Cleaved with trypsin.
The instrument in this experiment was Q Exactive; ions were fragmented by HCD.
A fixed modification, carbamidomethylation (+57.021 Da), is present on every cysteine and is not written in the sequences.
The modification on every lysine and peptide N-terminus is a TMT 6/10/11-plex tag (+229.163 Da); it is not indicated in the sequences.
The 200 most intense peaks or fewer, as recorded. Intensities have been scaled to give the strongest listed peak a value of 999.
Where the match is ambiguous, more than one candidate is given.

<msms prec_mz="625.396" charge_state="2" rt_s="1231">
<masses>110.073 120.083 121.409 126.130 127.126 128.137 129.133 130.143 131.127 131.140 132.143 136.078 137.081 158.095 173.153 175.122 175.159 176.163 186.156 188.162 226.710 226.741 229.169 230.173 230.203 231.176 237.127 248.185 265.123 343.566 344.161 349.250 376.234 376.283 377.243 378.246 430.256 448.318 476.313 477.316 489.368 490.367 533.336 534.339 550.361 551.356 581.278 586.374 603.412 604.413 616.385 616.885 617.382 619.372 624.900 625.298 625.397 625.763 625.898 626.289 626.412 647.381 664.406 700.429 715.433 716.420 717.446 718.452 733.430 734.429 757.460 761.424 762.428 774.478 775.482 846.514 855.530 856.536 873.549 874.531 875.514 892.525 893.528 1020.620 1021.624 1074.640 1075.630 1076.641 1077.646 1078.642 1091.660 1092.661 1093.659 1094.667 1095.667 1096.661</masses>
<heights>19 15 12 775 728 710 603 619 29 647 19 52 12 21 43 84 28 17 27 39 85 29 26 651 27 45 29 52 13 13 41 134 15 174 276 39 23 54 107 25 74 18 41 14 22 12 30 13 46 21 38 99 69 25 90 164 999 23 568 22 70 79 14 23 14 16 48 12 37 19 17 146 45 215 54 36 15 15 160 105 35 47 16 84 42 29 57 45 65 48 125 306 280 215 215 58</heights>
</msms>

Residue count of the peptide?
7 amino acid residues.

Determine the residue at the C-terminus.
Lysine (K).

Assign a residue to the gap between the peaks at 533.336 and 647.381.
Observed difference: 114.045. Matching residue: asparagine (N). Residue mass: 114.043.

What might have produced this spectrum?
FVGNNLK
ID confidence: high, 99%

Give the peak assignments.
120.08  imm F
126.13  reporter ion
127.13  reporter ion
128.14  reporter ion
129.13  reporter ion
130.14  reporter ion
131.14  reporter ion
132.14  reporter ion isotope
230.17  whole tag
231.18  whole tag isotope
349.25  a1
376.28  y1
377.24  b1
378.25  b1 isotope
448.32  a2
476.31  b2
477.32  b2 isotope
489.37  y2
490.37  y2 isotope
533.34  b3
534.34  b3 isotope
603.41  y3
604.41  y3 isotope
616.39  prec-H2O++
616.89  prec-NH3++
617.38  prec-NH3++ isotope
625.40  prec++
625.90  prec++ isotope
647.38  b4
700.43  y4-NH3
733.43  a5
734.43  a5 isotope
757.46  y5-NH3
761.42  b5
762.43  b5 isotope
774.48  y5
775.48  y5 isotope
873.55  y6